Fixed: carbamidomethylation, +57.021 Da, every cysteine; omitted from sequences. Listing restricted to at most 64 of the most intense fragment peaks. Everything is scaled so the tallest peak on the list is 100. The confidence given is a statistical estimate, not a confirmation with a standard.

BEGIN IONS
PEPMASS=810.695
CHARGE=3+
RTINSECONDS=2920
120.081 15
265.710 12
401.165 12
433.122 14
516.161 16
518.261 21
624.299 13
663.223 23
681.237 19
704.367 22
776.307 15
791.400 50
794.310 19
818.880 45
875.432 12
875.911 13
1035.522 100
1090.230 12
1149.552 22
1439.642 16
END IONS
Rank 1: SDDDTFLPTDSSNPFSNQSSLR
P(correct): 0.90
Formula: C101H152N28O42; Monoisotopic mass: 2429.0619 Da; Intensity explained: 86%; Bonds covered: 7 of 21; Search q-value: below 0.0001; Species: Caenorhabditis elegans; Observed mass: 2429.063 Da; Order taken from the database: S1-D4, T5-F6, P8-S12, P14-F15, N17-R22
Explained peaks: 120.081 is Imm-F | 401.165 is int. PTDS | 433.122 is b4+ | 516.161 is b5-H2O+ | 518.261 is y9++ | 663.223 is b6-H2O+ | 681.237 is b6+ | 704.367 is y6+ | 776.307 is b7-H2O+ | 791.400 is y7+ | 794.310 is b7+ | 818.880 is y15++ | 875.432 is y16++ | 1035.522 is y9+ | 1149.552 is y10+

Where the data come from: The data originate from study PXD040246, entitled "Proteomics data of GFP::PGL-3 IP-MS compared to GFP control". Species sampled: Caenorhabditis elegans. Recorded for this sample: material: embryos; treatment: heat stress (26 °C); extract: GFP-Trap immunoprecipitation. The enzyme used for digestion was trypsin. Run on Orbitrap Exploris 480, fragmented with HCD.